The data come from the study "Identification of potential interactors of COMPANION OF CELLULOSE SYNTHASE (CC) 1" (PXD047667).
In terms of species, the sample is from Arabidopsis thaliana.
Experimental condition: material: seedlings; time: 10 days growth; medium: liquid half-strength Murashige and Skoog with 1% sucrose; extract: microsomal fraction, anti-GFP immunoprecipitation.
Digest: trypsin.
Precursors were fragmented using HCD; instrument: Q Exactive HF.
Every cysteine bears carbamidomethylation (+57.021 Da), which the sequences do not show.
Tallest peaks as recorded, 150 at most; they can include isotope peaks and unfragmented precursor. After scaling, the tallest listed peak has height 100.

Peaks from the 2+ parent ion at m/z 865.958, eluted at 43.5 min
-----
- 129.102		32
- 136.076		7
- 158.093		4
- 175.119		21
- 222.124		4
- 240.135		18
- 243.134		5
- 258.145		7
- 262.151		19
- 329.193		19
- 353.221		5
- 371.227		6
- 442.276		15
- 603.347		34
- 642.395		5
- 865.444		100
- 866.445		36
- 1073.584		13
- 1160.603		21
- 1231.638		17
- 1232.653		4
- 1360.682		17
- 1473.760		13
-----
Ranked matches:
#1 EKLEASGCTLTVLPGR 99%
Modifications: only the fixed ones | Calculated mass: 1729.9033 Da | Share of listed intensity explained: 44% | Cleavages seen: 9 of 15
Fragment matches: 175.119 = y1 | 329.193 = y3 | 442.276 = y4 | 642.395 = y6 | 1073.584 = y10 | 1160.603 = y11 | 1231.638 = y12 | 1360.682 = y13 | 1473.760 = y14 | 258.145 = b2 | 371.227 = b3 | 158.093 = y1-NH3 | 240.135 = b2-H2O | 353.221 = b3-H2O | 243.134 = int LE